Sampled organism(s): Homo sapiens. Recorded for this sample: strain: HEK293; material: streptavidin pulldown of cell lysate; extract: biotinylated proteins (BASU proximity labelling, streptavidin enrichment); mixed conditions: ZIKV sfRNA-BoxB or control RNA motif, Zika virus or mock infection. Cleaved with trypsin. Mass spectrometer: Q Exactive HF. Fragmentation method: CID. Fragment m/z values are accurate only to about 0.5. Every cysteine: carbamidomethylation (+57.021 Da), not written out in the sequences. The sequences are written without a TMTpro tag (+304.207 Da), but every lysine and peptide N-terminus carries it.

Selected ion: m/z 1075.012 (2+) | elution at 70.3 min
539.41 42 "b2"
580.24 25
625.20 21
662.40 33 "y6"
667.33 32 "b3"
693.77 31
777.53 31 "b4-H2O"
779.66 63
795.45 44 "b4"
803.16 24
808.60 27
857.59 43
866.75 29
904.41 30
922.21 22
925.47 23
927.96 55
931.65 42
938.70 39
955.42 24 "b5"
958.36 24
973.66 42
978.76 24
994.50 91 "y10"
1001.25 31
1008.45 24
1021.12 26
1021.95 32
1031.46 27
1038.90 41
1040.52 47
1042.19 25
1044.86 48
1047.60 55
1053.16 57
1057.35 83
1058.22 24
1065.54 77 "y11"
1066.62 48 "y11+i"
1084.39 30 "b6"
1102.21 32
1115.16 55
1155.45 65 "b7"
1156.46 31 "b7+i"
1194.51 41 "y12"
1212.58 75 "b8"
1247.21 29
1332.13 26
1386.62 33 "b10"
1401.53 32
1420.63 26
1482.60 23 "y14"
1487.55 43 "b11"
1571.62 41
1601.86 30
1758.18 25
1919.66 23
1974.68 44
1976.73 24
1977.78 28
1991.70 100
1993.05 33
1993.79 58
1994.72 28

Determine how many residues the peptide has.
The peptide is 17 residues long.

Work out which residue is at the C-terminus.
R (arginine).

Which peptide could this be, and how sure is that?
1. SFQQCEAGSSTTGELSR [very strong]

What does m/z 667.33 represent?
m/z 667.33 is identified as b3, representing the first 3 residues (SFQ), charge 1+.

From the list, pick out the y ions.
y6, y10, y11, y12 and y14.

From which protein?
Cytoskeleton-associated protein 2-like (CKAP2L, Q8IYA6), residues 120 to 136.

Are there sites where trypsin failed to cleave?
No, none.